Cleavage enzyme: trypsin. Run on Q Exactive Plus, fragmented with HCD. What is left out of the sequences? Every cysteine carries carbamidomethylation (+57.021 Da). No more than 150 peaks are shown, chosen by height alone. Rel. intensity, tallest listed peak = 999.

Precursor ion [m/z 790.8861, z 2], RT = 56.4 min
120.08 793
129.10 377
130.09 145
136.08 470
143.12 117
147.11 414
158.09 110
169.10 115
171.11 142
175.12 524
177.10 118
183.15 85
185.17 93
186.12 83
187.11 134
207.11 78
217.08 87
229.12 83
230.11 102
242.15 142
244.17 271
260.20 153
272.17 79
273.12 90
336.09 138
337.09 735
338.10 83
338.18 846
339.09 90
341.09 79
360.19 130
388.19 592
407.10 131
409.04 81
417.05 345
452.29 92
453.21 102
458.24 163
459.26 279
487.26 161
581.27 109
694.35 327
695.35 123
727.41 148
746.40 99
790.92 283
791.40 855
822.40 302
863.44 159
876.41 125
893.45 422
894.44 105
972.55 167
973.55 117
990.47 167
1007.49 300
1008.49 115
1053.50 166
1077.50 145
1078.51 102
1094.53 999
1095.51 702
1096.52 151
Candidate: [-17.0265]-QYLVSNAQLQDYR (99%)
PTMs: cyclisation to pyroglutamate on the N-terminus
Formula: C70H105N19O23
Monoisotopic mass: 1579.7631 Da
Precursor error: -3.4 ppm
Share of listed intensity explained: 42%
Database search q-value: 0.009
Residues the ladder does not order: Q1-L3, A7-Q8
Peak assignments: 136.08 = Y immonium | 158.09 = y1-NH3 | 169.10 = internal VS-H2O | 175.12 = y1 | 187.11 = internal VS | 242.15 = internal QL | 273.12 = internal SNA | 338.18 = y2 | 360.19 = a3 | 388.19 = b3 | 453.21 = y3 | 459.26 = a4 | 487.26 = b4 | 581.27 = y4 | 694.35 = y5 | 695.35 = y5 iso1 | 893.45 = y7 | 990.47 = y8-NH3 | 1007.49 = y8 | 1077.50 = y9-NH3 | 1094.53 = y9